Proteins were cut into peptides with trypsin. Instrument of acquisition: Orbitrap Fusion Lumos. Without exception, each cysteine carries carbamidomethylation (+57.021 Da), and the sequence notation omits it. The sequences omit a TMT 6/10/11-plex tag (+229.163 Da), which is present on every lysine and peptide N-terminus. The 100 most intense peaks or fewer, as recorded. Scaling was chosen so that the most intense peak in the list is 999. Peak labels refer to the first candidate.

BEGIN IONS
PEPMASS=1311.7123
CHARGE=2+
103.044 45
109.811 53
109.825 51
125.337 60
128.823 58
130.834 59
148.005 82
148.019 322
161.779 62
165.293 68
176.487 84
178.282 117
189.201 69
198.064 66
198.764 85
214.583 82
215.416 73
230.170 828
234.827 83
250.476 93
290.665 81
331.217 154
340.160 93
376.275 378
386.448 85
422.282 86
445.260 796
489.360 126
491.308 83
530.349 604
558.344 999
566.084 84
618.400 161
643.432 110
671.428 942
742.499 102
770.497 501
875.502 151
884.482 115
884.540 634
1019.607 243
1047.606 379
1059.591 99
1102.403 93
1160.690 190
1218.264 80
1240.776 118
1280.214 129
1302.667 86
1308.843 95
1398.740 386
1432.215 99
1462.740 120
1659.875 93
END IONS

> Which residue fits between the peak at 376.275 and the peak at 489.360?
With a residue mass of 113.084, leucine or isoleucine (L/I) matches the gap of 113.085.

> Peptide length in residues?
It contains 18 residues.

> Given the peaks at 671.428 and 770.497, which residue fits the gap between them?
A residue mass of 99.068, that of valine (V), matches the observed gap of 99.069.

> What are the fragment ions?
376.275 -> y1; 489.360 -> y2; 618.400 -> y3; 875.502 -> y5; 1462.740 -> y10; 331.217 -> b1; 445.260 -> b2; 558.344 -> b3; 671.428 -> b4; 770.497 -> b5; 884.540 -> b6; 1047.606 -> b7; 1160.690 -> b8; 1059.591 -> y7-CH4SO; 1398.740 -> y10-CH4SO; 530.349 -> a3; 643.432 -> a4; 742.499 -> a5; 1019.607 -> a7; 340.160 -> int. PQN; 230.170 -> cleaved tag

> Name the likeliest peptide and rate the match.
TNLIVNYLPQNM(+15.99)TQEELK (0.99)

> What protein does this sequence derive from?
ELAV-like protein 2 (Elavl2, Q60899), residues 39 to 56.

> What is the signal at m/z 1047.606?
The signal at m/z 1047.606 is annotated b7: the first 7 residues (TNLIVNY), charge 1+.

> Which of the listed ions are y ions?
y1, y2, y3, y5 and y10.